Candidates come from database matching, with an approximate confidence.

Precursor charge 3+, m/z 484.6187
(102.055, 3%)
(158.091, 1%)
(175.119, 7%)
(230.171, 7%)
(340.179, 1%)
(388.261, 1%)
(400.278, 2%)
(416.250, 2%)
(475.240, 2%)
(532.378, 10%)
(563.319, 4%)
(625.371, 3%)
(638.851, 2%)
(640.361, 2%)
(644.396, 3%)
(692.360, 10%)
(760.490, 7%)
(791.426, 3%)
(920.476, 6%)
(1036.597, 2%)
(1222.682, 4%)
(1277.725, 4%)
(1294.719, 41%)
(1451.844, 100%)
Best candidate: [TMT6plex]-WFEVEK[TMT6plex]R [firm]
Molecular formula: C63[13C]8H108N14[15N]2O16 | Theoretical neutral mass: 1450.8338 Da | Mass error: +0.3 ppm | Share of listed intensity explained: 75% | Cleavages seen: 6 of 6 | Neutral mass: 1450.834 Da
Assignments: precursor = 1451.84, b3 = 692.36, y2 = 532.38, y1 = 175.12, whole tag = 230.17, y4 = 760.49, b5 = 920.48, b6 = 1277.73, b2 = 563.32, immonium E = 102.06, y3-17 = 644.40, b4 = 791.43, y6 = 1036.60, b1 = 416.25, y1-17 = 158.09

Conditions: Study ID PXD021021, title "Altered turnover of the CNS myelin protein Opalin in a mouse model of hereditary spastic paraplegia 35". Sample: Mus musculus. Myelin purified from brain by sucrose gradient; acetone precipitation, DTT reduction, acrylamide alkylation, trypsin digestion, TMTsixplex labelling, OFFGEL fractionation (12 fractions), StageTip desalting; Easy-nLC C18 60 min gradient, Orbitrap Velos HCD top10. Recorded for this sample: material: brain myelin; mixed conditions: wild type and FA2H knockout at 6, 13 and 17 months. Proteolytic enzyme: trypsin. Measurements were performed with LTQ Orbitrap Velos as the instrument. Where isotope peaks gave a fragment's charge, it was converted to its singly charged m/z.